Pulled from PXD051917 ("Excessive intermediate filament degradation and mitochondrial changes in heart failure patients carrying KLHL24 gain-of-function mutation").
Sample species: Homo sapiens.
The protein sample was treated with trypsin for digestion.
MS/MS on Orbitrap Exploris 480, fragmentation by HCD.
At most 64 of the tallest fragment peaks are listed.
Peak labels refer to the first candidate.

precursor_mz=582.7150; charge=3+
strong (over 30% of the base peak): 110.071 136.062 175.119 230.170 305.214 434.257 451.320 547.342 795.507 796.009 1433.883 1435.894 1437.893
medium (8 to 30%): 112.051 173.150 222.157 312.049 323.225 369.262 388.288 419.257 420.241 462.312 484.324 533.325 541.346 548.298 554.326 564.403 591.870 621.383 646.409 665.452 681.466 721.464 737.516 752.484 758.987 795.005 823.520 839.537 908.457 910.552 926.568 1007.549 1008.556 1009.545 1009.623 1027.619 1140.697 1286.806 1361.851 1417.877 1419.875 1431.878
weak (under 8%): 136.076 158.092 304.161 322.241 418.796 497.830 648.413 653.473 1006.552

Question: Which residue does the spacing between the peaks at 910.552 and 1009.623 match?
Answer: They sit 99.071 apart, and that matches valine (V) (residue mass 99.068).

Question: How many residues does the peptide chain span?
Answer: 8 residues.

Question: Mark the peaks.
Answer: 451.320 = y1 | 564.403 = y2 | 665.452 = y3 | 752.484 = y4 | 823.520 = y5 | 910.552 = y6 | 1009.623 = y7 | 737.516 = b1 | 369.262 = b1^2 | 418.796 = b2^2 | 462.312 = b3^2 | 497.830 = b4^2 | 541.346 = b5^2 | 591.870 = b6^2 | 648.413 = b7^2 | 305.214 = cleaved tag

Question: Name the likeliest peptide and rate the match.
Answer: [TMTpro]-K[TMTpro]VSASTLK[TMTpro]
Match confidence: 99%
Alternatives: nothing close

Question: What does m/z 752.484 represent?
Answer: m/z 752.484, ion y4, the last 4 residues (STLK), charge 1+.